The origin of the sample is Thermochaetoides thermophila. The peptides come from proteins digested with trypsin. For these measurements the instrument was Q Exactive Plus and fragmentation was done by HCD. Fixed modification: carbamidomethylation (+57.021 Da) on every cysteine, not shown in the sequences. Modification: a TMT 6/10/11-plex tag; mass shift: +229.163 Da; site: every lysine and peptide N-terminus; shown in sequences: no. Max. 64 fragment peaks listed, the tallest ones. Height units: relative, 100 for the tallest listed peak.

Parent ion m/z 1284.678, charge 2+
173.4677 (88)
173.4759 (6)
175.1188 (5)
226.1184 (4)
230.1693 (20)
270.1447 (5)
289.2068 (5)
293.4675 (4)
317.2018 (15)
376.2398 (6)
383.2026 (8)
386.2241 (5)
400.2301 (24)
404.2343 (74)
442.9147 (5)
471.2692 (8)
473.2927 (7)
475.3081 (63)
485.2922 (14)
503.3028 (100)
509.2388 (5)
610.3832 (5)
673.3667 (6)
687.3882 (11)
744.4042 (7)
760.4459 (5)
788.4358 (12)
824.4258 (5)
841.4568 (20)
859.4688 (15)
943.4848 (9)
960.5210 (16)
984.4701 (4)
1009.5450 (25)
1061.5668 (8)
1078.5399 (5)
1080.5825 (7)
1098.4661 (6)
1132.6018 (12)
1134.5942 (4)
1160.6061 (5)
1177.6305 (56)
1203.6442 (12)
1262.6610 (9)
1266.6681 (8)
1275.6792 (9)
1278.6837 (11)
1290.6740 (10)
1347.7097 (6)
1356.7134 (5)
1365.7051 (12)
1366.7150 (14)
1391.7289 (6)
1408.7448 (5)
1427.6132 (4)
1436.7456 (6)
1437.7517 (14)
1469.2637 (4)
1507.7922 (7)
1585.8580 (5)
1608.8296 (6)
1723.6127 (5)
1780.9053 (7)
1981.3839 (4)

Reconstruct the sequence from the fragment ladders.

Precursor: m/z 1284.678; charge: 2+; neutral mass: 2567.341 Da.

y fragments, read from the C-terminus, starting with one water and one proton (19.018):
y1 175.1188: +156.1010 = R
y? 400.2301: +225.1113 = tentatively P + Q, order unknown
y? 471.2692: +71.0391 = A
y? 673.3667: +202.0975 = tentatively A + M, or T + T, order unknown
y? 744.4042: +71.0375 = A
y? 841.4568: +97.0526 = P
y? 1009.5450: +168.0882 = tentatively A + P, order unknown
y? 1080.5825: +71.0375 = A
y? 1177.6305: +97.0480 = P
y? 1278.6837: +101.0532 = T
y? 1365.7051: +87.0214 = S
y? 1436.7456: +71.0405 = A
y? 1507.7922: +71.0466 = A
y? 1608.8296: +101.0374 = T
y? 1780.9053: +172.0757 = tentatively A + T, order unknown
MH+ minus the last y ion: 787.44 = residues not identified by this step

b ladder as read from the N-terminus, with a proton (1.007) as the base:
b1 317.2018: +316.1945 = S with the terminal +229.16
b2 404.2343: +87.0325 = S
b3 503.3028: +99.0685 = V
b5 687.3882: +184.0854 = tentatively P + S, order unknown
b6 788.4358: +101.0476 = T
b7 859.4688: +71.0330 = A
b8 960.5210: +101.0522 = T
b9 1061.5668: +101.0458 = T
b10 1132.6018: +71.0350 = A
b11 1203.6442: +71.0424 = A
b12 1290.6740: +87.0298 = S
b13 1391.7289: +101.0549 = T

Reading, N- to C-terminus: SSV[184.0854]TATTAASTPA[168.0882]PA[202.0975]A[225.1113]R (unresolved stretches are given as masses).

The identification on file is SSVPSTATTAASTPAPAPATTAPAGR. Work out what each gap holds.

PS weighs 184.085, for the gap of 184.0854.
PA weighs 168.090, for the gap of 168.0882.
TT weighs 202.095, for the gap of 202.0975.
PAG weighs 225.111, for the gap of 225.1113.
The whole peptide comes to 2567.339 Da, against 2567.341 measured.

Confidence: 99%
Fragment assignments:
175.1188	y1
226.1184	int(PAG)
230.1693	cleaved tag
270.1447	int(TPA)
289.2068	a1
317.2018	b1
376.2398	a2
383.2026	y4-NH3
386.2241	b2-H2O
400.2301	y4
404.2343	b2
471.2692	y5
475.3081	a3
485.2922	b3-H2O
503.3028	b3
673.3667	y7
687.3882	b5
744.4042	y8
760.4459	a6
788.4358	b6
824.4258	y9-NH3
841.4568	y9
859.4688	b7
960.5210	b8
1009.5450	y11
1061.5668	b9
1080.5825	y12
1132.6018	b10
1160.6061	y13-NH3
1177.6305	y13
1203.6442	b11
1275.6792	parent-H2O 2+
1278.6837	y14
1290.6740	b12
1347.7097	y15-H2O
1365.7051	y15
1366.7150	y15 13C
1391.7289	b13
1436.7456	y16
1507.7922	y17
1608.8296	y18
1780.9053	y20